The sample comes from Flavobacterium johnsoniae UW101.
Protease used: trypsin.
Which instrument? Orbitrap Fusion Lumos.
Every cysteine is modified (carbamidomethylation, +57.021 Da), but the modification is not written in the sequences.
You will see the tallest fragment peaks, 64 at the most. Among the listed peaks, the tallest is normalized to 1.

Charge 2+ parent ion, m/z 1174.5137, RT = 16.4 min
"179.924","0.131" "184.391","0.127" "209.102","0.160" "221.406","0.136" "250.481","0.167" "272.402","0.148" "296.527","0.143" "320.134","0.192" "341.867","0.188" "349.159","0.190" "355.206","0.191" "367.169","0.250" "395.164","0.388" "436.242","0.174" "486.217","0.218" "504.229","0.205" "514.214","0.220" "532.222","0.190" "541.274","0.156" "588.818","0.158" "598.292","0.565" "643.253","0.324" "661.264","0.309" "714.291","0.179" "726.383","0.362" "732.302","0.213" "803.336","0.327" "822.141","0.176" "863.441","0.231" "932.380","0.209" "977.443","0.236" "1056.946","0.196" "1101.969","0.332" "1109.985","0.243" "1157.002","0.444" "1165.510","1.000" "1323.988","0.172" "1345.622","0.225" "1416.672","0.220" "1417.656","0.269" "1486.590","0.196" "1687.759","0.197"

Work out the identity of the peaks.
209.10 (internal HA), 355.21 (y(3)), 367.17 (a(4)), 395.16 (b(4)), 504.23 (a(5)), 514.21 (b(5)-H2O), 532.22 (b(5)), 541.27 (y(5)), 598.29 (y(6)), 643.25 (b(6)-H2O), 661.26 (b(6)), 714.29 (b(7)-H2O), 726.38 (y(7)), 732.30 (b(7)), 803.34 (b(8)), 863.44 (y(8)), 932.38 (b(9)), 977.44 (y(18)++), 1056.95 (b(20)-H2O++), 1109.99 (y(21)++), 1165.51 (p-H2O++), 1345.62 (y(12)), 1687.76 (y(16))

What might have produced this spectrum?
EAGHHEAAEASHEEHKGGEHAK
Certainty: 0.99

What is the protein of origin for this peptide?
Quinol:cytochrome C oxidoreductase (Fjoh_1639, A5FJE2), residues 63 to 84.

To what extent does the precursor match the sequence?
The computed m/z is 1174.5236; the error is therefore -8.4 ppm.